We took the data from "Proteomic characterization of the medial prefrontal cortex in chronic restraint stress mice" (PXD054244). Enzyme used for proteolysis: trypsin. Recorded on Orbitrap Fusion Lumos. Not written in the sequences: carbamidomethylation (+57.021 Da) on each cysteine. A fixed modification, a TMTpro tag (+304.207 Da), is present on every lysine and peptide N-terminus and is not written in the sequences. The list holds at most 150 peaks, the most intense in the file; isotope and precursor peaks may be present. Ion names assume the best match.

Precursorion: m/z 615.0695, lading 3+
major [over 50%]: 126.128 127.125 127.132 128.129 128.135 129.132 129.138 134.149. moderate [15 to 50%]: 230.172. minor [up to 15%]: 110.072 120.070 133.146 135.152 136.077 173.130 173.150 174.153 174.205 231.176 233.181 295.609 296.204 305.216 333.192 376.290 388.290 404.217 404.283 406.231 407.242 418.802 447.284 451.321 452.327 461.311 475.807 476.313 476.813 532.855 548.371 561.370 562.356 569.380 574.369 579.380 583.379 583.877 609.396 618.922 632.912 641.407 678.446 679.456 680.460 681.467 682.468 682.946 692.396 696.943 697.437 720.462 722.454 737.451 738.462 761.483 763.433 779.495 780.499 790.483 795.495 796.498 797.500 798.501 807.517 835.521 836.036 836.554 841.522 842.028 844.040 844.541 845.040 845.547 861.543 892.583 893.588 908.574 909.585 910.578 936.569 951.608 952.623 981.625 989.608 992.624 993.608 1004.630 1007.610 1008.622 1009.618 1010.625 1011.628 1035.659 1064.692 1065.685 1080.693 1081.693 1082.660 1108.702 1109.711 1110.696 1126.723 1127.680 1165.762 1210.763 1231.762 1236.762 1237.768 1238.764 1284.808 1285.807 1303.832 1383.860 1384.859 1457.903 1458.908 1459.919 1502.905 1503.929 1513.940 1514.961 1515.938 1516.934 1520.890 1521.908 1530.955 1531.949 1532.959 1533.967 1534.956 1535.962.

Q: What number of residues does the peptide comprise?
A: 8 residues long.

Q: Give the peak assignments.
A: y1 451.321; y2 579.380; y3 678.446; y4 779.495; y5 892.583; y6 1007.610; y7 2+ 720.462; b1 404.283; b2 2+ 418.802; b3 951.608; b3 2+ 476.313; b4 1064.692; b4 2+ 532.855; b5 1165.762; b5 2+ 583.379; b6 2+ 632.912; b7 2+ 696.943; y2-H2O 561.370; y2-NH3 562.356; y4-H2O 761.483; y6-H2O 989.608; b5-H2O 2+ 574.369; a1 376.290; p-NH3 3+ 609.396; whole tag 305.216; reporter 126.128; reporter 127.125; reporter 127.132; reporter 128.129; reporter 128.135; reporter 129.132; reporter 129.138; reporter 133.146; reporter 134.149; reporter 135.152; y1 isotope 452.327; b3 2+ isotope 476.813; b5 2+ isotope 583.877; y4 isotope 780.499; y5 isotope 893.588; y6 isotope 1008.622

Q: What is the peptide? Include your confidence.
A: VKDLTVQK
Match confidence: 0.99

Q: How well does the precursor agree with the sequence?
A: Theoretical m/z = 615.0659, thus error = +5.8 ppm.

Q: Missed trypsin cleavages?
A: Cleavage did not occur after K2; the total is 1.